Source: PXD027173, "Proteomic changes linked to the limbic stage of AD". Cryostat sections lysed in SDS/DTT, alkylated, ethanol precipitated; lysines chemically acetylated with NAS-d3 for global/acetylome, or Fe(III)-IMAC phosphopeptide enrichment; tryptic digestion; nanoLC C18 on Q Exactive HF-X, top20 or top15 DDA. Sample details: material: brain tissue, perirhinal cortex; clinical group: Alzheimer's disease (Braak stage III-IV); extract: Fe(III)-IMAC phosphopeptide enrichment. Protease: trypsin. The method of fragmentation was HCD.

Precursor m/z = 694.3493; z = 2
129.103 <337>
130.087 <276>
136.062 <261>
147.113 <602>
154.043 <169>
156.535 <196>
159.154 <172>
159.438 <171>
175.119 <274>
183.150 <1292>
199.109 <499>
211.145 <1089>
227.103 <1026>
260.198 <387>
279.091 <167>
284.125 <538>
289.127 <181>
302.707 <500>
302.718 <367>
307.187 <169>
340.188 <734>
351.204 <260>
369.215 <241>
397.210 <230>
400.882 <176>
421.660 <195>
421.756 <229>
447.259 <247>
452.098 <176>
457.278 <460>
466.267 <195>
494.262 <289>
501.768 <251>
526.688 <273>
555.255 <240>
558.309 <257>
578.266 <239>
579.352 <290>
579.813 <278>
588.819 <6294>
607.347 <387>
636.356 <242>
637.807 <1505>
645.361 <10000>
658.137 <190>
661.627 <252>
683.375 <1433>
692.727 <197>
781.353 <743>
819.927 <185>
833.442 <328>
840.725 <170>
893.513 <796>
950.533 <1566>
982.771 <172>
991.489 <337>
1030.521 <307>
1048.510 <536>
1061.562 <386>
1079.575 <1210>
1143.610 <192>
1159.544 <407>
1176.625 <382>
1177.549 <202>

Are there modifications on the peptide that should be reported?
Yes, namely phosphorylation on S11.

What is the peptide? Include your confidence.
LPEGPLPEGAS(ph)LK
Confidence: 0.99

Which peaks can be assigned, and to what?
mz,ion
147.113,y1
260.198,y2
555.255,y5
781.353,y7
991.489,y9
1048.510,y10
1177.549,y11
637.807,y12²⁺
211.145,b2
340.188,b3
397.210,b4
494.262,b5
607.347,b6
833.442,b8
129.103,y1-H2O
130.087,y1-NH3
457.278,y5-H3PO4
683.375,y7-H3PO4
893.513,y9-H3PO4
447.259,y9-H3PO4²⁺
950.533,y10-H3PO4
1079.575,y11-H3PO4
1159.544,y11-H2O
1176.625,y12-H3PO4
588.819,y12-H3PO4²⁺
1030.521,b11-H3PO4
1143.610,b12-H3PO4
183.150,a2
369.215,a4
466.267,a5
579.352,a6
645.361,parent-H3PO4²⁺
199.109,int. PE-CO
227.103,int. PE
284.125,int. PEG

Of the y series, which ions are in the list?
y1, y2, y5, y7, y9, y10, y11 and y12.

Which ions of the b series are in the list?
b2, b3, b4, b5, b6 and b8.

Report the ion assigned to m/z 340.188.
The ion b3 gives the peak at m/z 340.188; it corresponds to the first 3 residues (LPE), charge 1+.